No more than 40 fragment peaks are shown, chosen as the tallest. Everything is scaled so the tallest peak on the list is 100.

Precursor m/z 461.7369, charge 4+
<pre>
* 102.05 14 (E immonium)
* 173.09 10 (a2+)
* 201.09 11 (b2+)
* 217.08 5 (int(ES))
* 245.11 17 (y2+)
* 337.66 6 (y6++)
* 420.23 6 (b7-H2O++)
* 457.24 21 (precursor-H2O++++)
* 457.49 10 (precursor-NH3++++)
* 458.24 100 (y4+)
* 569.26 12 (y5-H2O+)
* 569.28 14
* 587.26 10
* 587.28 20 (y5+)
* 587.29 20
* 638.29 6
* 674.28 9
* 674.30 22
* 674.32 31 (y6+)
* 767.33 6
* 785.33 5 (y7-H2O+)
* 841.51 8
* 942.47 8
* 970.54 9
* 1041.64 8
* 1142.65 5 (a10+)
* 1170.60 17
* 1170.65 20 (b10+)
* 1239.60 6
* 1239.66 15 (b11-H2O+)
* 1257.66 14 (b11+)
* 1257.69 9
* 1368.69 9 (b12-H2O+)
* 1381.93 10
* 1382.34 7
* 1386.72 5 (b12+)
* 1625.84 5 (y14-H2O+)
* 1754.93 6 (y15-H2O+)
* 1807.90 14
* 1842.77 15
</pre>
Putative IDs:
1) AEQMRKIALESEGRPE (90%)
PTMs: none
Calculated monoisotopic mass: 1842.9258 Da
Share of listed intensity explained: 64%
Bond coverage: 5 of 15
Observed mass: 1842.918 Da
Stretches of unproven order: A1-E2, Q3-E10, G13-R14, P15-E16

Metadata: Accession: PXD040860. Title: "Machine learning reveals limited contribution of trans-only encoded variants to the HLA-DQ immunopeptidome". organism=Homo sapiens. Recorded for this sample: run type: fraction series; strain: IHW09031; material: HLA-homozygous B lymphoblastoid cells; medium: RPMI with 15% fetal bovine serum and sodium pyruvate; extract: HLA-DQ-bound peptides (SPVL3 antibody affinity eluate); fraction: RP-HPLC fraction 18. Enzyme field: none; sample not digested. The instrument in this experiment was TripleTOF 5600.